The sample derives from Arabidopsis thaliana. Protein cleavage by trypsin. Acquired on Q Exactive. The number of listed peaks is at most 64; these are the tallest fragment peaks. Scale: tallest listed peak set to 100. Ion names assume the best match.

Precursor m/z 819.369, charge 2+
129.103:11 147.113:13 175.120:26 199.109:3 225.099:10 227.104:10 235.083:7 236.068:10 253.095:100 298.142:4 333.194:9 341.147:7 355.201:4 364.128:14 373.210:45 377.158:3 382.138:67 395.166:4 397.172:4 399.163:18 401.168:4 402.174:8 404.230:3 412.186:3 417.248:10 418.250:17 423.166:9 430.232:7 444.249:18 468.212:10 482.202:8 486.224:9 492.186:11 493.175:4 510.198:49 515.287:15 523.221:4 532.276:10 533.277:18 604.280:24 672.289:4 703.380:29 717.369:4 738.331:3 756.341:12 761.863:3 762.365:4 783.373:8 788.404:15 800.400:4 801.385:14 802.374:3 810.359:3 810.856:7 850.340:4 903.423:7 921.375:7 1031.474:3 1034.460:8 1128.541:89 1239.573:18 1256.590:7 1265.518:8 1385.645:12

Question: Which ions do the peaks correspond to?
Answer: y1 +K (147.113) | y3 +PE (373.210) | y4 +A (444.249) | y5 +C(cam) (604.280) | y6 +L (717.369) | y7 +A (788.404) | y8 +D (903.423) | y9 +Q (1031.474) | y10 +P (1128.541) | y11 +Q (1256.590) | y12 +E (1385.645) | y13^2 +H (761.863) | b2 +DH (253.095) | b3 +E (382.138) | b4 +Q (510.198) | b7 +PQD (850.340) | b8 +A (921.375) | b9 +L (1034.460) | b11 +C(cam)A (1265.518) | y1-H2O (129.103) | y3-H2O (355.201) | y11-NH3 (1239.573) | b2-H2O (235.083) | b3-H2O (364.128) | b4-H2O (492.186) | b4-NH3 (493.175) | a2 (225.099) | a4 (482.202) | p-H2O^2 (810.359) | p-NH3^2 (810.856) | internal-PE-CO (199.109) | internal-PE (227.104) | internal-APE (298.142) | internal-PQD (341.147) | internal-PQDA (412.186) | y13^2 M+1 (762.365)

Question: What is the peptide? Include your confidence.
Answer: DHEQPQDALC(cam)APEK - 99%

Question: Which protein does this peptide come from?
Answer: Beta-amylase 1, chloroplastic (BAM1, Q9LIR6), residues 445 to 458; the same sequence is also encoded elsewhere (other genes: 2).

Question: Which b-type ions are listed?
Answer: b2, b3, b4, b7, b8, b9 and b11.

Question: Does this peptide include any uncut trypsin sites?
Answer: Zero.

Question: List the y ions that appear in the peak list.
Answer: y1, y3, y4, y5, y6, y7, y8, y9, y10, y11, y12 and y13.